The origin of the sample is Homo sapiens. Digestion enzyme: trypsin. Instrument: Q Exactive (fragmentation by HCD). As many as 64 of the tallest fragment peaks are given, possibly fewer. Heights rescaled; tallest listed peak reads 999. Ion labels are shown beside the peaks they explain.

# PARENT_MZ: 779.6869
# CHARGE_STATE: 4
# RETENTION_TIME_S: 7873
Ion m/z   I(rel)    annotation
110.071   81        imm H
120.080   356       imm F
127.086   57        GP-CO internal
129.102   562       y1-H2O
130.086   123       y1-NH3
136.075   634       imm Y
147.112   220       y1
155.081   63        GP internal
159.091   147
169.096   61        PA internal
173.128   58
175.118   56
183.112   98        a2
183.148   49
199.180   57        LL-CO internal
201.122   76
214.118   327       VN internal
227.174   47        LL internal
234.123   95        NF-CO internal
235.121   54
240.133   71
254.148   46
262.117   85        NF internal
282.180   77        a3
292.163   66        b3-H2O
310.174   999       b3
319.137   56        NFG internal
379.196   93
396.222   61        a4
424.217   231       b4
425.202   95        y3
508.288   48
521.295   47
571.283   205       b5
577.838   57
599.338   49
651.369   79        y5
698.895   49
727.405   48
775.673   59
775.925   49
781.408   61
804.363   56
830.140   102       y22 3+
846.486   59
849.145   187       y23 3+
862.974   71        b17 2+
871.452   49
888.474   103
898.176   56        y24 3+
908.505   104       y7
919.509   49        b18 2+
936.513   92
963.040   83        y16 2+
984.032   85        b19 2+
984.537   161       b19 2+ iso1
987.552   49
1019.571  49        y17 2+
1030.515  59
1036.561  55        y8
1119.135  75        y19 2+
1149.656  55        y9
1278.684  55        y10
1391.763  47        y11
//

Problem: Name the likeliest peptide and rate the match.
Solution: [Gln->pyro-Glu]-QVVNFGPGPAKLPHSVLLEIQKELLDYK (firm)

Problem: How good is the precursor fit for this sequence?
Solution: We calculate m/z 779.6852, so the error is +2.2 ppm.